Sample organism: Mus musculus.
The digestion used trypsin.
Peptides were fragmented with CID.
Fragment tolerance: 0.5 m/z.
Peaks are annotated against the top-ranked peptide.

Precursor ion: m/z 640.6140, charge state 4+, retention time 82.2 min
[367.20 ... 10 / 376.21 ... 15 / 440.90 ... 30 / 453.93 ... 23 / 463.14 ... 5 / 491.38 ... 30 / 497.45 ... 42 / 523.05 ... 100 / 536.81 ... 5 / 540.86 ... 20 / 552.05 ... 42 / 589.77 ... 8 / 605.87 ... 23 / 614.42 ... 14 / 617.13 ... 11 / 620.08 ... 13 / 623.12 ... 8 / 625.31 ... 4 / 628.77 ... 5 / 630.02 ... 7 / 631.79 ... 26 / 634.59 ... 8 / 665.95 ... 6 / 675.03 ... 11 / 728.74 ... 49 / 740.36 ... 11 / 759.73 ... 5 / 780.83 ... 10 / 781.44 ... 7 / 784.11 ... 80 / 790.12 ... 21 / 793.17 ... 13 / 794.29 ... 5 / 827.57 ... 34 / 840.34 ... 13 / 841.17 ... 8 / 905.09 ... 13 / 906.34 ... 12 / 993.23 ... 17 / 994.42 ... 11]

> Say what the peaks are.
376.21 → y1 +K[TMT6plex]
367.20 → y2^2 +K[TMT6plex]
440.90 → y3^2 +F
491.38 → y4^2 +T
540.86 → y5^2 +V
784.11 → y9^2
523.05 → y9^3
827.57 → y10^2 +S
552.05 → y10^3
589.77 → y11^3 +L
630.02 → b4
793.17 → b5 +Y
906.34 → b6 +L
993.23 → b7 +S
675.03 → b10^2 +PEE
740.36 → b11^2 +M
790.12 → b12^2 +V
840.34 → b13^2 +T
536.81 → b8-H2O^2
665.95 → b10-H2O^2
780.83 → b12-H2O^2
794.29 → b5 13C
994.42 → b7 13C

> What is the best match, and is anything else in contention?
[TMT6plex]-LASEYLSPEEMVTFK[TMT6plex]K[TMT6plex]
Posterior probability: 99%
Close rivals: none close